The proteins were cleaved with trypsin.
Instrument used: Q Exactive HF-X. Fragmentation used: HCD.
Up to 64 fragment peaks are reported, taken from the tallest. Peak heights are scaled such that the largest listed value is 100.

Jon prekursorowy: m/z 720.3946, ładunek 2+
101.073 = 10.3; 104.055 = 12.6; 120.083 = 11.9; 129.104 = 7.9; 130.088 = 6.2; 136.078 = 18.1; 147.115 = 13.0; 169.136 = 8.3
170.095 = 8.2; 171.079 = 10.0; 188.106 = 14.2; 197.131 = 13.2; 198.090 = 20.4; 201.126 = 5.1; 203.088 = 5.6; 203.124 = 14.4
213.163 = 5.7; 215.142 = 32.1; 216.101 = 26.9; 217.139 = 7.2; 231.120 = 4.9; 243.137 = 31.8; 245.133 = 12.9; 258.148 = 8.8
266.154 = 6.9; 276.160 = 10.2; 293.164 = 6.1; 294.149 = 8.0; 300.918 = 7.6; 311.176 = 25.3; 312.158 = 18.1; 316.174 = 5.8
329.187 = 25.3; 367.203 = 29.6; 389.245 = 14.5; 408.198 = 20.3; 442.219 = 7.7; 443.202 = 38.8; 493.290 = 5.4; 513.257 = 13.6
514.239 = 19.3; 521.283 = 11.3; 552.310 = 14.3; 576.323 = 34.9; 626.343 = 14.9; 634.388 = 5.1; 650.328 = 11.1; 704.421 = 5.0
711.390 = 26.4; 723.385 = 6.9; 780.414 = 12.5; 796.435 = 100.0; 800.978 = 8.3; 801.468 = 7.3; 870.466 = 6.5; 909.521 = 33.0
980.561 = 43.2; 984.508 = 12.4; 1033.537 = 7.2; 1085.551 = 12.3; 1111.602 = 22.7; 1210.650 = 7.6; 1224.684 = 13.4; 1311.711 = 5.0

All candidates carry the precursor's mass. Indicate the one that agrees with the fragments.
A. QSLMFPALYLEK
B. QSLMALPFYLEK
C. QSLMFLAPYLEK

Chosen: B (QSLMALPFYLEK). How many b and y ions does each candidate match? 10 for A, 12 for B and 10 for C.

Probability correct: 99%
Explained peaks: 101.07 a1 | 104.06 imm(M) | 120.08 imm(F) | 129.10 y1-H2O | 130.09 y1-NH3 | 136.08 imm(Y) | 147.12 y1 | 188.11 a2 | 198.09 b2-H2O | 201.13 internal SL | 203.09 internal MA | 215.14 internal LE-CO | 216.10 b2 | 217.14 internal LM-CO | 243.14 internal LE | 245.13 internal LM | 258.15 y2-H2O | 276.16 y2 | 311.18 b3-H2O | 312.16 b3-NH3 | 316.17 internal LMA | 329.19 b3 | 389.25 y3 | 408.20 internal PFY | 442.22 b4-H2O | 443.20 b4-NH3 | 513.26 b5-H2O | 514.24 b5-NH3 | 521.28 internal LPFY | 552.31 y4 | 626.34 b6-H2O | 650.33 internal PFYLE | 711.39 precursor-H2O^2+ | 796.44 y6 | 870.47 b8-H2O | 909.52 y7 | 980.56 y8 | 1033.54 b9-H2O | 1111.60 y9 | 1224.68 y10 | 1311.71 y11